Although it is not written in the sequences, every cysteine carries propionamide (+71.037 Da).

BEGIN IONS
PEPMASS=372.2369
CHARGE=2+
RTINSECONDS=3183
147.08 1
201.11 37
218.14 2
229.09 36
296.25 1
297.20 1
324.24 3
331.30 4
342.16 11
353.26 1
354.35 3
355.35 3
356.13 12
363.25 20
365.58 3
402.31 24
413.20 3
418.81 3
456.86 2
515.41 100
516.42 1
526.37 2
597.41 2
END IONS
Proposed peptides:
- DLLALAK (fair)
- VEIALAK (speculative)
The fragments do not clearly separate these candidates.
Neutral mass: 742.459 Da
Identified fragments under the best match:
| m/z | ion |
|---|---|
| 147.08 | y1 +K |
| 218.14 | y2 +A |
| 331.30 | y3 +L |
| 402.31 | y4 +A |
| 515.41 | y5 +L |
| 229.09 | b2 +DL |
| 342.16 | b3 +L |
| 413.20 | b4 +A |
| 526.37 | b5 +L |
| 597.41 | b6 +A |
| 324.24 | b3-H2O |
| 201.11 | a2 |
| 363.25 | parent-H2O²⁺ |
| 516.42 | y5+i |

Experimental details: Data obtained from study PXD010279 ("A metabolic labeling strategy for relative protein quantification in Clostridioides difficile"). The biological material was derived from Clostridioides difficile 630. Conditions of this sample: strain: 630Δerm; material: cells; extract: cytosolic protein fraction; medium: brain heart infusion (BHI) complex medium; time: late exponential phase; internal standard: 15N-labelled cells grown on 15N-CDCM. Proteolysis was carried out with trypsin. Peptides were fragmented with CID and the spectra were recorded on LTQ Orbitrap Velos. Fragments were measured at unit resolution, so match them within 0.5 m/z.